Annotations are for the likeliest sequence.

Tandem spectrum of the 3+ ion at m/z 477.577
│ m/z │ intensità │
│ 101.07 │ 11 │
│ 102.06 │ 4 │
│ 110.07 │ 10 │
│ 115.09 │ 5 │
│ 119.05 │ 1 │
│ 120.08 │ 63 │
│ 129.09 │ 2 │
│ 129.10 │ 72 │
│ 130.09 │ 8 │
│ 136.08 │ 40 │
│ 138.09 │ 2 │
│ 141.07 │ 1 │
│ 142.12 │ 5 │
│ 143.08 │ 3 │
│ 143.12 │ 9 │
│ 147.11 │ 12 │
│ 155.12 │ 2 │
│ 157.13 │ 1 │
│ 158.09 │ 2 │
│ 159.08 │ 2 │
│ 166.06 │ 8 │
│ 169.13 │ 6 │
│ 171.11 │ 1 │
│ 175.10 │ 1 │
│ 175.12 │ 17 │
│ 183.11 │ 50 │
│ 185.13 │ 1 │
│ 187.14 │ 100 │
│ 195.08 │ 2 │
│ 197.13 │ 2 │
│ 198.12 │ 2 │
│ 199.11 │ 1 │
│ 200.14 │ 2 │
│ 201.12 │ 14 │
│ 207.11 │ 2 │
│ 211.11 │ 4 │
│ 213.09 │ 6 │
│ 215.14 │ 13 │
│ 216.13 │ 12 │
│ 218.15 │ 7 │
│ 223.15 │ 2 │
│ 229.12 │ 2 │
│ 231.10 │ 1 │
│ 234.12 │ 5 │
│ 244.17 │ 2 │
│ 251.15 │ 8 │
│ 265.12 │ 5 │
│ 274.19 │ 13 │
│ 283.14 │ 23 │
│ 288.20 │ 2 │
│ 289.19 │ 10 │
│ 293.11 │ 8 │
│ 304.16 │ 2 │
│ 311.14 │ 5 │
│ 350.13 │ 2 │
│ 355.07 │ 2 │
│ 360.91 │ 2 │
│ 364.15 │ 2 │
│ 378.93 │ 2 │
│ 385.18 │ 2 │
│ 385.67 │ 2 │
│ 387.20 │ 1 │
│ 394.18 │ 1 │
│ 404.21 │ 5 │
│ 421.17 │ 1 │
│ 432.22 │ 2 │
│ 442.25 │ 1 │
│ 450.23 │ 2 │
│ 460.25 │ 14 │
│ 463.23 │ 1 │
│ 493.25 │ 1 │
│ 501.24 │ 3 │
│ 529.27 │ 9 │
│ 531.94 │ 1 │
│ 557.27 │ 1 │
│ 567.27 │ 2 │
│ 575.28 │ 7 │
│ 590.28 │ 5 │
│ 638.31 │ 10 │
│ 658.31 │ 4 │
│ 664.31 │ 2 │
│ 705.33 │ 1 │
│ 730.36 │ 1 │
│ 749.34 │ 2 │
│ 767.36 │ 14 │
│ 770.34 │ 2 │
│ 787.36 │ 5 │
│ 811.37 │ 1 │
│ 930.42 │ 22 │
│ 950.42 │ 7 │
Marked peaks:
mz,ion
102.06,imm E
129.10,y1-H2O
130.09,y1-NH3
136.08,imm Y
147.11,y1
187.14,a2
197.13,b2-H2O
200.14,y2-H2O
201.12,y2-NH3
215.14,b2
218.15,y2
289.19,y3
350.13,int. AYD
364.15,int. YEA
404.21,y4
421.17,int. AYDA
450.23,int. ASKY
567.27,y5
638.31,y6
749.34,y7-H2O
767.36,y7
930.42,y8
Peptide: TLASKYEAYDAAK
Estimated probability: 99%
Chemical formula: C64H99N15O22 | Share of listed intensity explained: 47% | Bond coverage: 9 of 12 | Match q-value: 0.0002 | Measured neutral mass: 1429.709 Da | Residues the ladder does not order: T1-L2, A3-K5

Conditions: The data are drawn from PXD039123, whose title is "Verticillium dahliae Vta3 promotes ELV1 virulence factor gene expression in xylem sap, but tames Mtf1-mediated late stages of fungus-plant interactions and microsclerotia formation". The sample analysed here came from Verticillium dahliae JR2. The protein sample was treated with trypsin for digestion. Tandem mass spectra were obtained on Q Exactive HF. These are deconvoluted peaks, so an ion of higher charge, the precursor included, can appear at its 1+ m/z.